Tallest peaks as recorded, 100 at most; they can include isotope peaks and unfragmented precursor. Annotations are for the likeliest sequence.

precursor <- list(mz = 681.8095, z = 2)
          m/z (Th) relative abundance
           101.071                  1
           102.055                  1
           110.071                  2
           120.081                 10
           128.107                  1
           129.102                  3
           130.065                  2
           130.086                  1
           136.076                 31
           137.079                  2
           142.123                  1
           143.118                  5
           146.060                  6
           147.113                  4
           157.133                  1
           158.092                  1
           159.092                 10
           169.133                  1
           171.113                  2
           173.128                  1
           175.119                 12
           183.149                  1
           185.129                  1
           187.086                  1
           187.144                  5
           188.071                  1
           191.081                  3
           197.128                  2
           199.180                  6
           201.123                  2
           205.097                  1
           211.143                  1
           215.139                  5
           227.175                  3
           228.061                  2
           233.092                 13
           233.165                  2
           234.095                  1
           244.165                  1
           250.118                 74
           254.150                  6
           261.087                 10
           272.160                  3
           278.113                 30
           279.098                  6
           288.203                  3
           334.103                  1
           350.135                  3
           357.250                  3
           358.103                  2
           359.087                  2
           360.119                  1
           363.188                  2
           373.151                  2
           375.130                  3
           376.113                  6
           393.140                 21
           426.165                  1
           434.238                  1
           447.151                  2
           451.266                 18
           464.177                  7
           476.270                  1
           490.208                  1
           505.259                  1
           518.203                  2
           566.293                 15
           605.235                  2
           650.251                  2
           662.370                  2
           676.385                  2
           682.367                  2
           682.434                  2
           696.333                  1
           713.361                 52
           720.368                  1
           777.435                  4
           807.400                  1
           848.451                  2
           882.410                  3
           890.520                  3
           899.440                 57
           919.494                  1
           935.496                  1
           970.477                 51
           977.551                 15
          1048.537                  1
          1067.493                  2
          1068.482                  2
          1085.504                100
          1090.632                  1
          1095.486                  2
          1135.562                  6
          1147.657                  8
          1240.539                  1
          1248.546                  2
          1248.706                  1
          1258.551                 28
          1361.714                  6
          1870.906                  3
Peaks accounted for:
mz,ion
120.081,F immonium
136.076,Y immonium
137.079,Y immonium iso1
158.092,y1-NH3
159.092,W immonium
175.119,y1
250.118,a2
261.087,b2-NH3
278.113,b2
279.098,internal-YD
288.203,y2
350.135,internal-YDA
373.151,internal-DAW
375.130,b3-H2O
376.113,b3-NH3
393.140,b3
426.165,internal-FDY
434.238,y3-NH3
447.151,b4-NH3
451.266,y3
464.177,b4
566.293,y4
650.251,b5
696.333,y5-NH3
713.361,y5
882.410,y6-NH3
899.440,y6
970.477,y7
1067.493,y8-H2O
1068.482,y8-NH3
1085.504,y8
Putative IDs: {"NYDAWFDYLR": "possible", "NYDAWFDYIR": "possible"}
These differ only by I and L, which have the same mass.

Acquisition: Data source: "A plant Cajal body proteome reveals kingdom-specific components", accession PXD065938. The biological material was derived from Nicotiana benthamiana. The sample: material: leaf nuclear fractions and isolated Cajal bodies; extract: fluorescence-activated sorted nuclei and particles, crosslink reversed; method: label-free, Orbitrap Exploris 480, top20 HCD; pooled peak list. Enzymatic digestion was performed using trypsin. The peak lists were processed by MaxQuant, which moves fragments of known charge to their 1+ m/z.